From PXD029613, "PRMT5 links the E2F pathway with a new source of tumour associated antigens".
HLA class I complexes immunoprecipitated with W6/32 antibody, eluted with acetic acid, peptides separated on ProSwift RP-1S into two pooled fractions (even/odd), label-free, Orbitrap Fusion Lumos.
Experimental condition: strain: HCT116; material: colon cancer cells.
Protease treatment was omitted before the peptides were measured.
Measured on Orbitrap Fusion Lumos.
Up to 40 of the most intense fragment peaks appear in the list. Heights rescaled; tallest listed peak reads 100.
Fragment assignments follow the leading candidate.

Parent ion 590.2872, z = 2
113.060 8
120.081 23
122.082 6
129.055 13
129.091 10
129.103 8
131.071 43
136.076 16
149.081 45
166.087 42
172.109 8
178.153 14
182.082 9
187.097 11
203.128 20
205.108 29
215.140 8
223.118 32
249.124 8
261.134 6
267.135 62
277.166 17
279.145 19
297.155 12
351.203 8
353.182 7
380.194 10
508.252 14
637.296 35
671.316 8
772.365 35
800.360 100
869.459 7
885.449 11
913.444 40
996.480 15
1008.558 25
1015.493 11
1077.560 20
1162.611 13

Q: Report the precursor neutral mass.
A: (m/z − 1.00728) × 2 = 1178.560 Da.

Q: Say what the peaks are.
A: 800.360 -> b6, 267.135 -> y2, 166.087 -> y1, 913.444 -> b7, 637.296 -> b5, 772.365 -> a6, 120.081 -> imm(F), 136.076 -> imm(Y), 996.480 -> b8-18, 508.252 -> b4, 885.449 -> a7, 380.194 -> b3, 215.140 -> a2, 249.124 -> y2-18

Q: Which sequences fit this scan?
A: LEHQEYITF, probability 99%

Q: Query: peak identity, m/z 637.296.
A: The peak at m/z 637.296 belongs to b5, i.e. the first 5 residues (LEHQE), charge 1+.

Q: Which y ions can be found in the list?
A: y1 and y2.